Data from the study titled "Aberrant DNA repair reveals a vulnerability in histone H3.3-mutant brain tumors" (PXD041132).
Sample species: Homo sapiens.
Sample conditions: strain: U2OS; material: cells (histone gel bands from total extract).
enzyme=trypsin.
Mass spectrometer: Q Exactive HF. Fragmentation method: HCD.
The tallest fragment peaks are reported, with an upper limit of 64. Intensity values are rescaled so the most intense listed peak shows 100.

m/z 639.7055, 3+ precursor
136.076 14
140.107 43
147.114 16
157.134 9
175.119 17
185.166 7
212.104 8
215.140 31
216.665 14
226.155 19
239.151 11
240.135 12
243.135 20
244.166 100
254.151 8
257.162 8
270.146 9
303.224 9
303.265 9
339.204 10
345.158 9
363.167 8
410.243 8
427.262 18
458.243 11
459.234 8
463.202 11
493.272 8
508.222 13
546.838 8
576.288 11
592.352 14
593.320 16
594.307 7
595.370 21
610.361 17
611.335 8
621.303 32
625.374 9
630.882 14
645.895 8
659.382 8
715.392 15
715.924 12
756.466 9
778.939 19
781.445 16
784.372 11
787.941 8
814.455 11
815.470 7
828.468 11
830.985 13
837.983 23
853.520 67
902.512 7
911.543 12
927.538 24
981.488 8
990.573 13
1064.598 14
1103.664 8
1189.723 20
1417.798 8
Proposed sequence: KQMVIDVLHPGK(prop)ATVPK (0.85) or something unlisted (0.15)
PTMs: propionylation on K12 | Molecular formula: C87H149N23O23S | Calculated monoisotopic mass: 1916.0917 Da | Error: +1.5 ppm | Intensity explained: 46% | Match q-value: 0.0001 | Species: Homo sapiens | Neutral mass: 1916.095 Da
Peak annotations: 147.114 y_1 | 226.155 y_2-H2O | 239.151 b_2-H2O | 240.135 b_2-NH3 | 244.166 y_2 | 257.162 b_2 | 339.204 internal PGK(prop) | 410.243 internal PGK(prop)A | 427.262 y_8 2+ | 610.361 internal PGK(prop)ATV | 659.382 y_12 2+ | 715.392 b_6 | 715.924 y_13 2+ | 756.466 y_7 | 778.939 b_14-H2O 2+ | 787.941 b_14 2+ | 814.455 b_7 | 828.468 b_15-H2O 2+ | 830.985 y_15 2+ | 853.520 y_8 | 927.538 b_8 | 990.573 y_9 | 1064.598 b_9 | 1103.664 y_10